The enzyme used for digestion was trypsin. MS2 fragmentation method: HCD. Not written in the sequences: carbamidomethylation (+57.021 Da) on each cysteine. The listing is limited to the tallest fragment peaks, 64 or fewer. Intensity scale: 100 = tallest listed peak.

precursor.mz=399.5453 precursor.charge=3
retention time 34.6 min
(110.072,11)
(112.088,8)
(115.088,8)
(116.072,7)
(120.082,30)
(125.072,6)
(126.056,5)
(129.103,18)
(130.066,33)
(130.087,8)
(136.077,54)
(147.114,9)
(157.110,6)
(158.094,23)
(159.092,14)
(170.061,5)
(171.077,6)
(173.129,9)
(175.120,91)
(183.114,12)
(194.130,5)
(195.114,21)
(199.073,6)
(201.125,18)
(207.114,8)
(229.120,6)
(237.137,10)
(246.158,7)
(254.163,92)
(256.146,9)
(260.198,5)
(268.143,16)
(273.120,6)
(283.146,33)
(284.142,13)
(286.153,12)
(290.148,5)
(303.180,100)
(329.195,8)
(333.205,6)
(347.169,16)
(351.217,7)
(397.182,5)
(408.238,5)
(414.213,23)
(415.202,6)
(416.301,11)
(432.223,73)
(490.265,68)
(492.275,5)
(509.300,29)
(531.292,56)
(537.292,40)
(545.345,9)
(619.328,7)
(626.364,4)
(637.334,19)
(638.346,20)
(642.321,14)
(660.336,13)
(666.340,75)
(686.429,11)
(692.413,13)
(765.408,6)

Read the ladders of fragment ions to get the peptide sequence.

Precursor at m/z 399.5453 and 3+, hence neutral mass 1195.614 Da.

y series from the C-terminal end, starting value H2O + H+ (19.018):
y1 175.120: +156.102 = R
y2 246.158: +71.038 = A
y3 303.180: +57.022 = G
y4 432.223: +129.043 = E
y5 531.292: +99.069 = V
y6 660.336: +129.044 = E
How far from the last y ion to MH+? 536.29 = a stretch that the mass alone does not identify

Starting from a proton (1.007), the b series reads from the N-terminus:
b2 254.163: +253.156 = possibly P + R
b3 351.217: +97.054 = P
b4 537.292: +186.075 = W
b5 666.340: +129.048 = E
b6 765.408: +99.068 = V

From these steps alone: <253.156>PWEVEGAR.

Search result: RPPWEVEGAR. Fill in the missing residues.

Gap 253.156 -> RP (253.154)
Calculated mass 1195.610 Da; observed 1195.614 Da.

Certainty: 99%
Ion assignments:
y1 +R	175.120
y2 +A	246.158
y3 +G	303.180
y4 +E	432.223
y5 +V	531.292
y6 +E	660.336
b2 +RP	254.163
b3 +P	351.217
b4 +W	537.292
b5 +E	666.340
b6 +V	765.408
y1-H2O	157.110
y1-NH3	158.094
y3-NH3	286.153
y4-H2O	414.213
y6-H2O	642.321
y7-NH3(2+)	415.202
b2-NH3	237.137
b3-H2O	333.205
a4	509.300
a5	638.346
internal-PP	195.114
internal-EV-CO	201.125
internal-EV	229.120
internal-PW-CO	256.146
internal-PW	284.142
R-NH3 immonium	112.088
W immonium	159.092